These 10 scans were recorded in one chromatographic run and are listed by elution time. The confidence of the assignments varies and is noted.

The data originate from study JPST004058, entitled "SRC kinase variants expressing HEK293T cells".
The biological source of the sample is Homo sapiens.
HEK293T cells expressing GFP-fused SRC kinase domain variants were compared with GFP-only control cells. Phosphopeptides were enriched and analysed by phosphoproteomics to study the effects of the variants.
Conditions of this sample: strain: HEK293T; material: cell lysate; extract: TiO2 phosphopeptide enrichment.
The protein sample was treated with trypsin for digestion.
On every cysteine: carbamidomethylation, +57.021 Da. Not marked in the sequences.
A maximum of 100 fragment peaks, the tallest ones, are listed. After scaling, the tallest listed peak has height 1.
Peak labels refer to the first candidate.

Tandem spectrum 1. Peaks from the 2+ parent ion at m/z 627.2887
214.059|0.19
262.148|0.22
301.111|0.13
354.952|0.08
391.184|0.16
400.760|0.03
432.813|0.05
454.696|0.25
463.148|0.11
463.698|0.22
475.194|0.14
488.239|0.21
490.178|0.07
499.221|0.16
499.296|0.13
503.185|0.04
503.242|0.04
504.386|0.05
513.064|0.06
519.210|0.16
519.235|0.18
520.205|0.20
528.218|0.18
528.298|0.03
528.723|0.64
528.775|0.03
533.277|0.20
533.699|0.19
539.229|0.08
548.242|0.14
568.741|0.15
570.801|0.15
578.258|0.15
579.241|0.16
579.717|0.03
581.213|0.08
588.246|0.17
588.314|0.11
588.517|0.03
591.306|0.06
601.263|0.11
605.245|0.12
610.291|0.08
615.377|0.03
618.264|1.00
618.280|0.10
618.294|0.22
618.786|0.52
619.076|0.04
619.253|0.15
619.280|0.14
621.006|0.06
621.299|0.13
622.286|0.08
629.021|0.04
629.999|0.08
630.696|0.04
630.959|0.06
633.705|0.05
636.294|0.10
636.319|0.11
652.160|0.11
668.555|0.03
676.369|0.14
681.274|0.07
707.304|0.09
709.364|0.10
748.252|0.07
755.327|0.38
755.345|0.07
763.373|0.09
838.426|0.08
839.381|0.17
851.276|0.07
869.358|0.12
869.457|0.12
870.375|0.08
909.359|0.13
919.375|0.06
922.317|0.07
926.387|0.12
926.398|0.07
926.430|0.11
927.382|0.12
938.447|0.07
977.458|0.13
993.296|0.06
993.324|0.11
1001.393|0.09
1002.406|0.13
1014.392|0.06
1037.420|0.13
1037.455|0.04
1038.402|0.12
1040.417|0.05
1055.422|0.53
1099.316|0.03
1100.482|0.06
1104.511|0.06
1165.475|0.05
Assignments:
* 618.264 = y4
* 755.327 = y5 +H
* 869.358 = y6 +N
* 926.387 = y7 +G
* 463.698 = y7++
* 1055.422 = y8 +E
* 528.218 = y8++
* 636.319 = b6
* 909.359 = y7-NH3
* 454.696 = y7-H2O++
* 1037.420 = y8-H2O
* 1038.402 = y8-NH3
* 519.210 = y8-H2O++
* 568.741 = y9-H2O++
* 618.294 = b6-H2O
* 619.280 = b6-NH3
* 618.280 = precursor-H2O++
* 618.786 = precursor-NH3++
* 581.213 = int(HTVY[Phospho])
* 927.382 = y7 isotope
Match: VVEGNHTVY[Phospho]R
Confidence: 0.99

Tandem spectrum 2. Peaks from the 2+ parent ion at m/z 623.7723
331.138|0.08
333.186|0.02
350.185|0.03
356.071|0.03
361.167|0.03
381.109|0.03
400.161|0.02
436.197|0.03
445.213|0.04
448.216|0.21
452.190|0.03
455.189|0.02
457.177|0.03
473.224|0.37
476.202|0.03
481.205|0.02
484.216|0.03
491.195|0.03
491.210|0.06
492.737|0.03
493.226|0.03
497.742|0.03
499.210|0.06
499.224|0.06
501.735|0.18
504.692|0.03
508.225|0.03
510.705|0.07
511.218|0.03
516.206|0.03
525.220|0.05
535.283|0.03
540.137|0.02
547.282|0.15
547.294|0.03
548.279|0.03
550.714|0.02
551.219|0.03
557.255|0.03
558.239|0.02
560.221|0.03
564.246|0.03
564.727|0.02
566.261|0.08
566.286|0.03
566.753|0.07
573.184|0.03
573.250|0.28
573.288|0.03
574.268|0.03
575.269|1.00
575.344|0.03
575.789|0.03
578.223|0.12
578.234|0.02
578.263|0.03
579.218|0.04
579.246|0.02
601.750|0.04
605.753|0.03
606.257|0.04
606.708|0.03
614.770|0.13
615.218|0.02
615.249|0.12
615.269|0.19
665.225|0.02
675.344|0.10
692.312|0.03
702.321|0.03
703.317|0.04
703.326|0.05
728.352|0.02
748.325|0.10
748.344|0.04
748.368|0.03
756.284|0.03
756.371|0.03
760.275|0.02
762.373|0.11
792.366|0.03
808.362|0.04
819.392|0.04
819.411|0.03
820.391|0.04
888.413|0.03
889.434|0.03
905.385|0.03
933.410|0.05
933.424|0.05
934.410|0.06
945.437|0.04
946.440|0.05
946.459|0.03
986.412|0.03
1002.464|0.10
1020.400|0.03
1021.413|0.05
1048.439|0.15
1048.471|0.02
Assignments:
* 491.195 = y3 +TY[Phospho]K
* 578.223 = y4 +S
* 748.325 = y6 +GL
* 933.410 = y8 +GQ
* 1048.439 = y9 +D
* 573.250 = y10++ +P
* 499.210 = b5
* 560.221 = y4-H2O
* 516.206 = y9-NH3++
* 564.246 = y10-H2O++
* 564.727 = y10-NH3++
* 481.205 = b5-H2O
* 614.770 = precursor-H2O++
* 615.269 = precursor-H2O++ isotope
Match: TPDGQGLSTY[Phospho]K
Confidence: 0.98

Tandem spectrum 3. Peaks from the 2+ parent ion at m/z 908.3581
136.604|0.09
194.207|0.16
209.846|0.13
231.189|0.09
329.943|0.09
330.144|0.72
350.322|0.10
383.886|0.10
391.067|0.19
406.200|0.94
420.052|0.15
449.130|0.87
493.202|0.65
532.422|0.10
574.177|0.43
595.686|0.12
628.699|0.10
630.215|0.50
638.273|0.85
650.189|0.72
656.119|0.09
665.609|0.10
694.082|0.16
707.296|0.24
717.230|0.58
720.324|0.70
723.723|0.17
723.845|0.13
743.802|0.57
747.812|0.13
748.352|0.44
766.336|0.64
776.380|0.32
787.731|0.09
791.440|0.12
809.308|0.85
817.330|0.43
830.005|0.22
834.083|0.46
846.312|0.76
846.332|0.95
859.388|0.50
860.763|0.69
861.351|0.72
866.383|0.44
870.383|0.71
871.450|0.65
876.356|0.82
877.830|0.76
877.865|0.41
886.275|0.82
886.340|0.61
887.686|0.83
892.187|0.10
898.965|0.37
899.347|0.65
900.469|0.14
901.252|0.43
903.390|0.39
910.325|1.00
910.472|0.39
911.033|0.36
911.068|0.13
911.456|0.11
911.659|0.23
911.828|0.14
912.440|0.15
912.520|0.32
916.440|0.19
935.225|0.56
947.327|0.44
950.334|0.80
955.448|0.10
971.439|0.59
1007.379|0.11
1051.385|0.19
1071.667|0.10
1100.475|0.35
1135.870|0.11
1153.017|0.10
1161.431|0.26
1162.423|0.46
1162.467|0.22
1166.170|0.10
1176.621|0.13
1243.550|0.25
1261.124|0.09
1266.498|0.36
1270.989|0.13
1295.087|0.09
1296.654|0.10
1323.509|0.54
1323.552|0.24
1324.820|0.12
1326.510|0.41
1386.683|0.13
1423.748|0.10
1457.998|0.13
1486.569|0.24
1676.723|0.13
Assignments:
* 406.200 = y4
* 950.334 = y8
* 1051.385 = y9 +T
* 1266.498 = y11 +SQ
* 1323.509 = y12 +G
* 1486.569 = y13 +Y
* 809.308 = y14++ +M
* 330.144 = b3 +TPM
* 493.202 = b4 +Y
* 866.383 = b8
* 886.340 = y8-CH4SO
* 1161.431 = y10-H2O
* 1162.423 = y10-NH3
* 876.356 = precursor-CH4SO++
* 899.347 = precursor-H2O++
Match: TPMYGSQTPM[Oxidation]Y[Phospho]GSGSR
Confidence: 0.85

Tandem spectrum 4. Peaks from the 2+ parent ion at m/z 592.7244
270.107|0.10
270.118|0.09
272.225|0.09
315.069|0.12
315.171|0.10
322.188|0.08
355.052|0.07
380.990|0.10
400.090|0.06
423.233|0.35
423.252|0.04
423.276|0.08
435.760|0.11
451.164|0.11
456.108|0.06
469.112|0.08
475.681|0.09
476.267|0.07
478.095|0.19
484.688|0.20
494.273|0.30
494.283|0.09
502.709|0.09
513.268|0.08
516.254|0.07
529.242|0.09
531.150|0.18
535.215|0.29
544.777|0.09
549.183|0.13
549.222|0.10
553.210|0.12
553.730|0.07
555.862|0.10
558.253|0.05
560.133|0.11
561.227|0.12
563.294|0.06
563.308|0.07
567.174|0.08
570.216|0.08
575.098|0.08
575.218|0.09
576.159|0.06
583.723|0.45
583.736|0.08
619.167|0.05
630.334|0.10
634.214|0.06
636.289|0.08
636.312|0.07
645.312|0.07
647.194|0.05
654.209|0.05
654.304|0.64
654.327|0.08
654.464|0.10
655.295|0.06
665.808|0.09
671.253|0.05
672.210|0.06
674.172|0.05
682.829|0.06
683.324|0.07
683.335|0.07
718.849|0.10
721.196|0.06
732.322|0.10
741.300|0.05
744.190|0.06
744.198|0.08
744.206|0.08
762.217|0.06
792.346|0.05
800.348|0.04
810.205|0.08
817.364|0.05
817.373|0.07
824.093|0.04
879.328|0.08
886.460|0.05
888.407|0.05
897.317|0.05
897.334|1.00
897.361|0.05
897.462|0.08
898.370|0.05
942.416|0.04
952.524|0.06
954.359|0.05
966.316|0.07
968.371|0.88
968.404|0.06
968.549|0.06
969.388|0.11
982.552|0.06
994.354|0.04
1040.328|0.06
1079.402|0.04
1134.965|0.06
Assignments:
* 322.188 = y2 +FR
* 423.233 = y3 +T
* 494.273 = y4 +A
* 654.304 = y5 +C
* 897.334 = y6 +Y[Phospho]
* 968.371 = y7 +A
* 484.688 = y7++
* 535.215 = y8++ +T
* 531.150 = b4
* 762.217 = b6 +CA
* 476.267 = y4-H2O
* 636.289 = y5-H2O
* 879.328 = y6-H2O
* 475.681 = y7-H2O++
* 270.107 = b3-H2O
* 744.206 = b6-H2O
* 583.723 = precursor-H2O++
Match: DTAY[Phospho]CATFR
Confidence: 0.99

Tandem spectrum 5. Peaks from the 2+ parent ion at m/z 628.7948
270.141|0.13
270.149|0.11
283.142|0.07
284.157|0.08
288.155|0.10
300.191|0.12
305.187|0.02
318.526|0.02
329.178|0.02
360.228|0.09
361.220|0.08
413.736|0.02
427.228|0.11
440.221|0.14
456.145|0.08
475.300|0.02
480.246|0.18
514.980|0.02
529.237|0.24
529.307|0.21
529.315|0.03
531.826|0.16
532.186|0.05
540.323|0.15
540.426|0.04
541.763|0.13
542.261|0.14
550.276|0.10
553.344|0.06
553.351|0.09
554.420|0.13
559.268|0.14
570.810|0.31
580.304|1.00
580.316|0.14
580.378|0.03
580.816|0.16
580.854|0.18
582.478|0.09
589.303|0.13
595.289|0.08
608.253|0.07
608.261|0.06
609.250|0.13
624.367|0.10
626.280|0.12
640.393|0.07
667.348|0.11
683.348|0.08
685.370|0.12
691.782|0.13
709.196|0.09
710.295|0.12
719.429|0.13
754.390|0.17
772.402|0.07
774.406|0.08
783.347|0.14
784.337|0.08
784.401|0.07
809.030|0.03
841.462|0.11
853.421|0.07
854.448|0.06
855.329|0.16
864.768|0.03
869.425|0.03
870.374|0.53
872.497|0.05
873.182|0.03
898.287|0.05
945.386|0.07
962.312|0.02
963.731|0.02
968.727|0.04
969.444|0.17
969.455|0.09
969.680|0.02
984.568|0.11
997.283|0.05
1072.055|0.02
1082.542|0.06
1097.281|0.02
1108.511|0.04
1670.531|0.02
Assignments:
* 361.220 = y3 +SVR
* 529.307 = y5 +PA
* 783.347 = y7 +SS[Phospho]
* 870.374 = y8 +S
* 969.444 = y9 +V
* 1082.542 = y10 +L
* 541.763 = y10++
* 288.155 = b3 +SSL
* 685.370 = y7-H3PO4
* 772.402 = y8-H3PO4
* 270.149 = b3-H2O
* 542.261 = y10++ isotope
Match: SSLVSSS[Phospho]PASVR
Confidence: 0.65
Runners-up: SSLVSS[Phospho]SPASVR (0.25)
Positional isomers that this scan does not fully resolve.

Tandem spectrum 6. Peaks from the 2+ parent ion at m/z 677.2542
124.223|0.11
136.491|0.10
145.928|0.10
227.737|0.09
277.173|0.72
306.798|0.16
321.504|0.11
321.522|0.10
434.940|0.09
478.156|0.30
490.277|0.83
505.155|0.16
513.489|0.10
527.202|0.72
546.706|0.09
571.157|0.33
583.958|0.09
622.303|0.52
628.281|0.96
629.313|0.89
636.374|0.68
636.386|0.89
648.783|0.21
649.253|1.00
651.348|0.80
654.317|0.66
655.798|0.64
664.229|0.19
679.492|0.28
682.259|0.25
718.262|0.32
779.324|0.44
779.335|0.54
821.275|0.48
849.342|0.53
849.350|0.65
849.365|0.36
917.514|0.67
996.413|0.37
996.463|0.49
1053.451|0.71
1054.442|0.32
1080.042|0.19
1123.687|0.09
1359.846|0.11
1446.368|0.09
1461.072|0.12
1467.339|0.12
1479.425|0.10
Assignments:
* 849.365 = y6
* 996.413 = y7 +F
* 1053.451 = y8 +G
* 505.155 = b4
Match: GY[Phospho]GFAEY[Phospho]MKK
Confidence: 0.90

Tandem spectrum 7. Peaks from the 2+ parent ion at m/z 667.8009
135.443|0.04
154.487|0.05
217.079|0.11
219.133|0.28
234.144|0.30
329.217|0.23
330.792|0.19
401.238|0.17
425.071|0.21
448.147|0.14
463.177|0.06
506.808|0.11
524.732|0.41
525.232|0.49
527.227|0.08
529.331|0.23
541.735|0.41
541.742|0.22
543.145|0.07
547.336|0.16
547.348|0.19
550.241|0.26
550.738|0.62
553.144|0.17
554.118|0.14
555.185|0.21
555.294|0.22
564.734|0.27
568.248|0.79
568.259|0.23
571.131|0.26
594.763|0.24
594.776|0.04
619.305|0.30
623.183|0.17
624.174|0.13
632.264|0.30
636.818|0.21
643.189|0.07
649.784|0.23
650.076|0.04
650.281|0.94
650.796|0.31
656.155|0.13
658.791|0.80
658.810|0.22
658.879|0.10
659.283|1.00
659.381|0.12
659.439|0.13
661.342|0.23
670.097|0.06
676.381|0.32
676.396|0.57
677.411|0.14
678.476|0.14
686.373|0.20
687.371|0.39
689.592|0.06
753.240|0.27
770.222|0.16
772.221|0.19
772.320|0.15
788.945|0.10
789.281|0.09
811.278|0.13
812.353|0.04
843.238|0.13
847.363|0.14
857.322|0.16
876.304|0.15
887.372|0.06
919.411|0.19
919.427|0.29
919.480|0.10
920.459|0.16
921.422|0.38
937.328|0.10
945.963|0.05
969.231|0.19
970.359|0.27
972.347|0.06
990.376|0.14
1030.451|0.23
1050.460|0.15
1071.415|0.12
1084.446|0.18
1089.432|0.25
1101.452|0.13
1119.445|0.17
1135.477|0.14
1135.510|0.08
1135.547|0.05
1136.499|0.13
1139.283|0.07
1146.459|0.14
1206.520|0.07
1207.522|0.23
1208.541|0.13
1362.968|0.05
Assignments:
* 234.144 = y2 +SK
* 547.348 = y5 +SLI
* 676.381 = y6 +E
* 919.411 = y7 +Y[Phospho]
* 524.732 = y8++ +E
* 1135.477 = y9 +S
* 568.248 = y9++
* 1206.520 = y10 +A
* 1101.452 = b9
* 329.217 = y3-H2O
* 529.331 = y5-H2O
* 1030.451 = y8-H2O
* 594.763 = y10-H2O++
* 770.222 = b6-H2O
* 970.359 = b8-H2O
* 658.791 = precursor-H2O++
* 659.283 = precursor-NH3++
* 401.238 = int(SLIS)
* 525.232 = y8++ isotope
Match: QASEY[Phospho]ESLISK
Confidence: 0.99

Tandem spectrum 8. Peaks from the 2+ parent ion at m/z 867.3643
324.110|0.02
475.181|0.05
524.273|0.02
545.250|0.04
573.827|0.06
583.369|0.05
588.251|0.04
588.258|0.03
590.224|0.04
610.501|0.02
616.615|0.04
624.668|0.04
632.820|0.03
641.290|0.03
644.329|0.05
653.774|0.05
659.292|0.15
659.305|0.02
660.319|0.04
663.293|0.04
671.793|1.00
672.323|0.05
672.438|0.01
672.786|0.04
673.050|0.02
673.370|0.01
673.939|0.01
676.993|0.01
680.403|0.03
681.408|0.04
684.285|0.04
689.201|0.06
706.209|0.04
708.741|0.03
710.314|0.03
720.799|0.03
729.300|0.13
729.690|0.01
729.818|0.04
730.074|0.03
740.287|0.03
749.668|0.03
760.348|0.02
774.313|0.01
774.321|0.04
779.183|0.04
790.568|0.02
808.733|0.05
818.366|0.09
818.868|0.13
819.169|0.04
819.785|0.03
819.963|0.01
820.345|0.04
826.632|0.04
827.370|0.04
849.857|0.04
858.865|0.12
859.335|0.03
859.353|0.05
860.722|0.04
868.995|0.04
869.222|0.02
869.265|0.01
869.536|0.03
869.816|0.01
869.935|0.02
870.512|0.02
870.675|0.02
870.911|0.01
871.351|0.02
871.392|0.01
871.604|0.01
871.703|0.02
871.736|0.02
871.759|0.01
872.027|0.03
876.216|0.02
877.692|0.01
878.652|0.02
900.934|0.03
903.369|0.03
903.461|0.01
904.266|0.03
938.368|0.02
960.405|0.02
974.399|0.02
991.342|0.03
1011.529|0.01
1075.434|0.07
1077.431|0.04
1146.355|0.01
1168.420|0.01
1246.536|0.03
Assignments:
* 588.251 = y4
* 659.292 = y5 +A
* 774.321 = y6 +D
* 903.369 = y7 +E
* 974.399 = y8 +A
* 671.793 = y11++ +PRD
* 729.300 = y12++ +D
* 960.405 = b8
* 1075.434 = b9 +D
* 720.799 = y12-NH3++
* 818.366 = precursor-H3PO4++
* 818.868 = precursor-H3PO4++ isotope
Match: FEDPRDAEDAIY[Phospho]GR
Confidence: 0.99

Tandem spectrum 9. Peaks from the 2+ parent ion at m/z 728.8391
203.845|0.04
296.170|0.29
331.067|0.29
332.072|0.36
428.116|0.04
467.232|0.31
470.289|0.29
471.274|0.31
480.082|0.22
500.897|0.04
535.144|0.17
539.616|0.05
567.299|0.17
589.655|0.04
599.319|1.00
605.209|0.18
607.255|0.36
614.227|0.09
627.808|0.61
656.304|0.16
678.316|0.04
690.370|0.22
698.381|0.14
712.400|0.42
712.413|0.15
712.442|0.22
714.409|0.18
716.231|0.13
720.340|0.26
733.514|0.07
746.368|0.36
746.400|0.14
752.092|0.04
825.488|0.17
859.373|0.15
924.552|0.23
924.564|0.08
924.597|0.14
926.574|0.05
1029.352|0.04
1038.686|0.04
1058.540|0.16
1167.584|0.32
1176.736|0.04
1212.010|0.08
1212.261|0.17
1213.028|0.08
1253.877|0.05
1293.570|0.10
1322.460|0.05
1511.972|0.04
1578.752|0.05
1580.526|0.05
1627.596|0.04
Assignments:
* 599.319 = y5
* 712.400 = y6 +L
* 825.488 = y7 +L
* 924.552 = y8 +V
* 1167.584 = y9 +Y[Phospho]
* 627.808 = y10++ +S
* 720.340 = precursor-NH3++
Match: SDSY[Phospho]VLLEHSVK
Confidence: 0.70
Runners-up: SDS[Phospho]YVLLEHSVK (0.25); S[Phospho]DSYVLLEHSVK (0.05)
Positional isomers that this scan does not fully resolve.

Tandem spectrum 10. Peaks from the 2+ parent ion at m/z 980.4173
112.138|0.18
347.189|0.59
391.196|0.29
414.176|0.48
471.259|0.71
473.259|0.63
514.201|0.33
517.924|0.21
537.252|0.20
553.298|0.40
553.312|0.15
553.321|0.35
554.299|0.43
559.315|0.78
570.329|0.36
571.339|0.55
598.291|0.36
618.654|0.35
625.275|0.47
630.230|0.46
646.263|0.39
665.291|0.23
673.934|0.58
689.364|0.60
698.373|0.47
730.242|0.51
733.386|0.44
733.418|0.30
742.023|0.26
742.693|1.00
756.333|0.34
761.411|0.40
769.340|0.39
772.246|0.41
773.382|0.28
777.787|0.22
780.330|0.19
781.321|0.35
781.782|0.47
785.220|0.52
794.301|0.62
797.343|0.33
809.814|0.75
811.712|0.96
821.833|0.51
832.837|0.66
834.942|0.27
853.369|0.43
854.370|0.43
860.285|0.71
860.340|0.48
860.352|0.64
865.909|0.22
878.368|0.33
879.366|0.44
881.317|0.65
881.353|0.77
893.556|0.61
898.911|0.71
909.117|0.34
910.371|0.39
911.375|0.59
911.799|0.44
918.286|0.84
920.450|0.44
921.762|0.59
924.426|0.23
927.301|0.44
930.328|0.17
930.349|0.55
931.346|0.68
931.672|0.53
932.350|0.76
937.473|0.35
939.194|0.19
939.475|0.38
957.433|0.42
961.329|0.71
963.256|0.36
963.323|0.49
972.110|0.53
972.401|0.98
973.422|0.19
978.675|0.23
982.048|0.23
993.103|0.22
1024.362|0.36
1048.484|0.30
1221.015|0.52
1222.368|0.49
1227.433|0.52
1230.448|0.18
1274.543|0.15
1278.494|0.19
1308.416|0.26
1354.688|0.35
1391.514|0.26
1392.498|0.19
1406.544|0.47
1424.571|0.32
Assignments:
* 665.291 = y5
* 1227.433 = y9
* 471.259 = b4
* 570.329 = b5 +V
* 733.386 = b6 +Y
* 937.473 = b8 +GF
* 1424.571 = b11 +Y[Phospho]DE
* 553.298 = b5-NH3
* 773.382 = b7-NH3
* 920.450 = b8-NH3
* 1278.494 = b10-NH3
* 1406.544 = b11-H2O
Match: QITQVYGFY[Phospho]DECQTK
Confidence: 0.90